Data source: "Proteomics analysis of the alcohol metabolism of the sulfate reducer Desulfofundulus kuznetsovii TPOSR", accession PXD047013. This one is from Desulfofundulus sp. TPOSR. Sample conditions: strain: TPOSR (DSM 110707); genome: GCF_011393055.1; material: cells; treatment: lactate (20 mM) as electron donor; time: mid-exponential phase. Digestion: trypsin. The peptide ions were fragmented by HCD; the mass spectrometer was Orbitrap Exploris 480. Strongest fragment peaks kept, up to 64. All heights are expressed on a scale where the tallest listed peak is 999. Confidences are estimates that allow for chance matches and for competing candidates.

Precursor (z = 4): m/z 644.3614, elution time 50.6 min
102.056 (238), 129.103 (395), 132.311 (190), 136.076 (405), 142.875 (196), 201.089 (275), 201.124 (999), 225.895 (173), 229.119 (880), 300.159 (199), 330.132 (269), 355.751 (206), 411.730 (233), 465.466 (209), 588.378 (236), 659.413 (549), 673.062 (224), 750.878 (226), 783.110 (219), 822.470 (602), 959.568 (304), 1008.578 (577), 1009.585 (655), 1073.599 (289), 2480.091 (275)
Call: VEAEEVNQAKEILLSVYAALKEK
Certainty: fairly confident, 90%
Mods: none
Calculated mass: 2573.3952 Da
Share of listed intensity explained: 79%
Cleavages seen: 9 of 22
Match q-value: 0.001
Precursor neutral mass: 2573.416 Da
Peak labels:
588.378: y5
659.413: y6
822.470: y7
1008.578: y9
959.568: y17^2+
673.062: y18^3+
1073.599: y19^2+
229.119: b2
300.159: b3
129.103: y1-18
201.124: a2
201.089: EA internal
330.132: EAE internal
102.056: imm. E
136.076: imm. Y
1009.585: y9 iso1